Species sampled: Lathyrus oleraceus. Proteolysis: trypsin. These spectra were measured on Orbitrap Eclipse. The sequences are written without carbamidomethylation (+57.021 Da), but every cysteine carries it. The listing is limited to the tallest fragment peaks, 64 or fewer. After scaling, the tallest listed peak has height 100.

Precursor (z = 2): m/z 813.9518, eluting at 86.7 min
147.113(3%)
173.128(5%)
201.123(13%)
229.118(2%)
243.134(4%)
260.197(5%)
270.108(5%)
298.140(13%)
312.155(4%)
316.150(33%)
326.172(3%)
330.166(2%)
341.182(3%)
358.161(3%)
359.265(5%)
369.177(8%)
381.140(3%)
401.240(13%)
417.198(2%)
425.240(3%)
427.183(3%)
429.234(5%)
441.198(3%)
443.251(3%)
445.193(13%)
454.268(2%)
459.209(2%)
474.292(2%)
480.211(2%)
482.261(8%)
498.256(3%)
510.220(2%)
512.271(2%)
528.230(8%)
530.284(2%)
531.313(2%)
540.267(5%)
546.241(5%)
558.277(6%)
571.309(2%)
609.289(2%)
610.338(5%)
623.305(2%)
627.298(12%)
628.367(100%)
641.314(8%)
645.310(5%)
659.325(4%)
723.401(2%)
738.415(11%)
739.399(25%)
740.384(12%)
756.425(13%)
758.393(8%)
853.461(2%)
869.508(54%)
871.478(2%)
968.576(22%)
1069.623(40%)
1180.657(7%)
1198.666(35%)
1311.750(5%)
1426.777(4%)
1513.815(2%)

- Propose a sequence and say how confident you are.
  ISDIETVLQPGDVLK (99%)

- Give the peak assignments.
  {"y1+": 147.11, "y2+": 260.20, "y3+": 359.27, "y4+": 474.29, "y5+": 531.31, "y6+": 628.37, "y7+": 756.43, "y8+": 869.51, "y9+": 968.58, "y10+": 1069.62, "y11+": 1198.67, "y12+": 1311.75, "y13+": 1426.78, "y14+": 1513.82, "b2+": 201.12, "b3+": 316.15, "b4+": 429.23, "b5+": 558.28, "b6+": 659.33, "b7+": 758.39, "b8+": 871.48, "y7-H2O+": 738.42, "y7-NH3+": 739.40, "y11-H2O+": 1180.66, "b3-H2O+": 298.14, "b5-H2O+": 540.27, "b6-H2O+": 641.31, "b7-H2O+": 740.38, "b8-H2O+": 853.46, "a2+": 173.13, "a4+": 401.24, "a5+": 530.28, "DI internal": 229.12, "IE internal": 243.13, "PGD internal": 270.11, "ETV-H2O internal": 312.16, "ETV internal": 330.17, "DIE internal": 358.16, "PGDV internal": 369.18, "IETV internal": 443.25, "SDIE internal": 445.19, "DIET internal": 459.21, "PGDVL internal": 482.26}

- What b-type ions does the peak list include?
  b2, b3, b4, b5, b6, b7 and b8.

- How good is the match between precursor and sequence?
  m/z (calc) = 813.9511; error = +0.9 ppm.